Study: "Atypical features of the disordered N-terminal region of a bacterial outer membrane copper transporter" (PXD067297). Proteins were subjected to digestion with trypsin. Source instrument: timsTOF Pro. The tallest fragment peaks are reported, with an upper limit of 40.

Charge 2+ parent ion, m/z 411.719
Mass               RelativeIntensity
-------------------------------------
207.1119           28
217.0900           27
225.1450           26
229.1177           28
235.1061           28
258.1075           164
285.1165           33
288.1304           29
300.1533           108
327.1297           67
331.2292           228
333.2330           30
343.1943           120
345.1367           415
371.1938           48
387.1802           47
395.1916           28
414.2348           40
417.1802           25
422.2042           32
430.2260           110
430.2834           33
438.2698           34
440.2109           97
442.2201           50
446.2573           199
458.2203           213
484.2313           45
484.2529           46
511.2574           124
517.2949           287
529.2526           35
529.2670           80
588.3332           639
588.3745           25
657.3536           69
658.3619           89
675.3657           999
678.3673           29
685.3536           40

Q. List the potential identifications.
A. FSAADLAK - 99%

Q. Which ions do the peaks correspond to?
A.
- a2, 207.1119
- DL internal, 229.1177
- b2, 235.1061
- AAD internal, 258.1075
- b3-H2O, 288.1304
- ADL internal, 300.1533
- y3, 331.2292
- SAAD internal, 345.1367
- y4, 446.2573
- y5, 517.2949
- y6, 588.3332
- y7-H2O, 657.3536
- y7, 675.3657

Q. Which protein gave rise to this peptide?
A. Alanine--tRNA ligase (alaS, Q9A5C1), residues 832 to 839.

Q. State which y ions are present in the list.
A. y3, y4, y5, y6 and y7.

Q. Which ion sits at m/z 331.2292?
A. The ion y3 gives the peak at m/z 331.2292; it corresponds to the last 3 residues (LAK), charge 1+.

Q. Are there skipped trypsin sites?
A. It has none.